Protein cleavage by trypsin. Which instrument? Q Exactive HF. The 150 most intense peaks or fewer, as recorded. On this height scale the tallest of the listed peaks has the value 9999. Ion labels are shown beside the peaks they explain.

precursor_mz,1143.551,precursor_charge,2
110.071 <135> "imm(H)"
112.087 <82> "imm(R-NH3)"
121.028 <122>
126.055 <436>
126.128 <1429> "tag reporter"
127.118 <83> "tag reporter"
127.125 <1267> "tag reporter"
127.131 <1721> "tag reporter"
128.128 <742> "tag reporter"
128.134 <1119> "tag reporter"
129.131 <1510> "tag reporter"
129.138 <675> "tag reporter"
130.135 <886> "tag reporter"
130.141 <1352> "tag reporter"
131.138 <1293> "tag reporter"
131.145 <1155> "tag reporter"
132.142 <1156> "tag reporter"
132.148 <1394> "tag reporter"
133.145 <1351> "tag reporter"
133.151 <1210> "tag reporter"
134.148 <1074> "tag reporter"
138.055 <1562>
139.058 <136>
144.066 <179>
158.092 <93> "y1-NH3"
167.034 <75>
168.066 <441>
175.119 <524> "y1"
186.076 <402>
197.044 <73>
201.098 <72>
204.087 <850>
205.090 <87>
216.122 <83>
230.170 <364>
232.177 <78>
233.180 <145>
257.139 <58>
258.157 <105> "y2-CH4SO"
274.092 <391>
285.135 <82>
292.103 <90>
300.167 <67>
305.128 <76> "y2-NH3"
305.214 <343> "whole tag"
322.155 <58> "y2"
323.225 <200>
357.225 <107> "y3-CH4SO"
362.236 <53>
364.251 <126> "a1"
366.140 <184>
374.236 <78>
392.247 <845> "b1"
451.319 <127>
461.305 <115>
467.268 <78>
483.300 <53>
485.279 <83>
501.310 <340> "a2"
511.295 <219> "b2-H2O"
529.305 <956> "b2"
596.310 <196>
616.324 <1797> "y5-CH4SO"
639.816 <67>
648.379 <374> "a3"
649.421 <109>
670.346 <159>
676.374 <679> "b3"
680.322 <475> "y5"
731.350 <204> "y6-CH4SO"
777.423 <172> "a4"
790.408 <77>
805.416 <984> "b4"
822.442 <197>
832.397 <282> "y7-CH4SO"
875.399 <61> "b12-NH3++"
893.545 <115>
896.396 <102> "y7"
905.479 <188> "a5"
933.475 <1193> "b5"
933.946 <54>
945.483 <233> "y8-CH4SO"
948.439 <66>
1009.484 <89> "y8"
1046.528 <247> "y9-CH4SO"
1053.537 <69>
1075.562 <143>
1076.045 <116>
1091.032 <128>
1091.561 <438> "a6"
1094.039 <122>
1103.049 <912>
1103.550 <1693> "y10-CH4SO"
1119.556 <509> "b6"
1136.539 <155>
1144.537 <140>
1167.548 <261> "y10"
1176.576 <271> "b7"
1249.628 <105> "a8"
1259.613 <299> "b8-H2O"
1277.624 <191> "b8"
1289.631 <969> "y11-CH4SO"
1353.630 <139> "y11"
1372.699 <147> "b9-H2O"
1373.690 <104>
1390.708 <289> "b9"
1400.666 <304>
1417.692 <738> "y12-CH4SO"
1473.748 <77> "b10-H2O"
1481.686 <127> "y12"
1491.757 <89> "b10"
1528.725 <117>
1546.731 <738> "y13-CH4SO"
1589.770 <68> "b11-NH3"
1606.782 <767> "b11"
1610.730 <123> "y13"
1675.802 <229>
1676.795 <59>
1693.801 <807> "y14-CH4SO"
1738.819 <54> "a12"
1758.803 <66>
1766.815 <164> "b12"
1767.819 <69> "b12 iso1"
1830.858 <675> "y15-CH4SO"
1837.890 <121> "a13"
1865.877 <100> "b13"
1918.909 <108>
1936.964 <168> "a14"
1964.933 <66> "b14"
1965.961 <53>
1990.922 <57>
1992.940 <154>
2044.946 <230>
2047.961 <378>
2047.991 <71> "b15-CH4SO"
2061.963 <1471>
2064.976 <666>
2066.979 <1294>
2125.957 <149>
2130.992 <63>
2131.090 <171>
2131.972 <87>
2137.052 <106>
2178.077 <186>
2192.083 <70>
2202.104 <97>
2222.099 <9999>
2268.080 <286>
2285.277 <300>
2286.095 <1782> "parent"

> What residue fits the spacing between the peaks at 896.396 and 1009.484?
The gap comes to 113.088. The residue that fits is leucine or isoleucine (L/I), residue mass 113.084.

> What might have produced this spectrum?
[TMTpro]-SHFEQWGTLTDC[Carbamidomethyl]VVM[Oxidation]R, almost certain

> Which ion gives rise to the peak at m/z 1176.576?
m/z 1176.576 is b7: the first 7 residues (SHFEQWG), charge 1+.